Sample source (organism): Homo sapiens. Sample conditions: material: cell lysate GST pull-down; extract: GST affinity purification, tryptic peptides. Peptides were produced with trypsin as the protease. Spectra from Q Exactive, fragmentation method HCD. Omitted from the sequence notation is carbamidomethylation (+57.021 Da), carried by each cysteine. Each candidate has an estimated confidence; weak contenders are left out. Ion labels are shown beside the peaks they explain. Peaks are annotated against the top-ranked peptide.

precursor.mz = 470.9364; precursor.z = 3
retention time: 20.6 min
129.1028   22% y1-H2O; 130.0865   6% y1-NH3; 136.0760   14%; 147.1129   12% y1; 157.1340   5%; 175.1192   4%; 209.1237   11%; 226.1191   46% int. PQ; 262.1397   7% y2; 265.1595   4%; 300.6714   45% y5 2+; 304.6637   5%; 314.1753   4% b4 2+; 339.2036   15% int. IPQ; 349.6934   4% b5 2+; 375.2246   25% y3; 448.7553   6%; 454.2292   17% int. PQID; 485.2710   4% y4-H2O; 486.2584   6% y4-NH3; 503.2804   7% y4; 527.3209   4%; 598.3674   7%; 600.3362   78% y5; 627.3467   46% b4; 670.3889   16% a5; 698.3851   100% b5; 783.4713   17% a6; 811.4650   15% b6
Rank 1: K[+100.0160]RIEAIPQIDK - probable, 85% or something unlisted - outside chance, 15%
Mods: succinylation on K1 | Bond coverage: 7 of 10 | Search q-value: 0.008 | From protein: Glutathione S-transferase class-mu 26 kDa isozyme (P08515) | Residues: 181-191 | Species: Schistosoma japonicum